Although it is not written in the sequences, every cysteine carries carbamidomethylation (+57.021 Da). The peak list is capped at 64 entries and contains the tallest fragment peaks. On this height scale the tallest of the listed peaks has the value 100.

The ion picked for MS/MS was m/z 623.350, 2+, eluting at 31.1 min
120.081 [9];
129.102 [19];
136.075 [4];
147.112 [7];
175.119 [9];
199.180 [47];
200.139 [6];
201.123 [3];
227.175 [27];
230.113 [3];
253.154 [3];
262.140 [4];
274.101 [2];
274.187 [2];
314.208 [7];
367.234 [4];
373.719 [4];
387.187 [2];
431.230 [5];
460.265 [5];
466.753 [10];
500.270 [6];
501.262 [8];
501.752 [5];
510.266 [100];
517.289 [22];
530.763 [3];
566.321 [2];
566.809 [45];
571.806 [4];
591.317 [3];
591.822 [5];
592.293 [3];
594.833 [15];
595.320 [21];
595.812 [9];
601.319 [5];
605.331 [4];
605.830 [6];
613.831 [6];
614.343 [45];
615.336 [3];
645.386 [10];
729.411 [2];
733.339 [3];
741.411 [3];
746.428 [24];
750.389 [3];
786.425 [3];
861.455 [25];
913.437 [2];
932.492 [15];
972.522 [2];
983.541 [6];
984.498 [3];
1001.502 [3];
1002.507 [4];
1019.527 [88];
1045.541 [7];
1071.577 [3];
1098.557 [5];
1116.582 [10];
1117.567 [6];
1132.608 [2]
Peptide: LLSADTKGWVR
Certainty: 0.99
Mods: none | Formula: C56H92N16O16 | Calculated monoisotopic mass: 1244.6877 Da | Matched intensity: 74%
Assigned peaks: y1 = 175.119, a2 = 199.180, internal LS = 201.123, b2 = 227.175, internal SAD = 274.101, y2 = 274.187, b3 = 314.208, b4-18 = 367.234, y6^2+ = 373.719, internal LSAD = 387.187, y7^2+ = 431.230, y3 = 460.265, y8^2+ = 466.753, b5 = 500.270, y9-18^2+ = 501.262, y9-17^2+ = 501.752, y9^2+ = 510.266, y4 = 517.289, y10^2+ = 566.809, b6 = 601.319, p-18^2+ = 614.343, y5 = 645.386, b7 = 729.411, y6 = 746.428, b8 = 786.425, y7 = 861.455, y8 = 932.492, b9 = 972.522, y9-18 = 1001.502, y9-17 = 1002.507, y9 = 1019.527, b10 = 1071.577, y10 = 1132.608

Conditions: The sample: run type: standard. Acquired with HCD fragmentation. Material: synthetic peptides.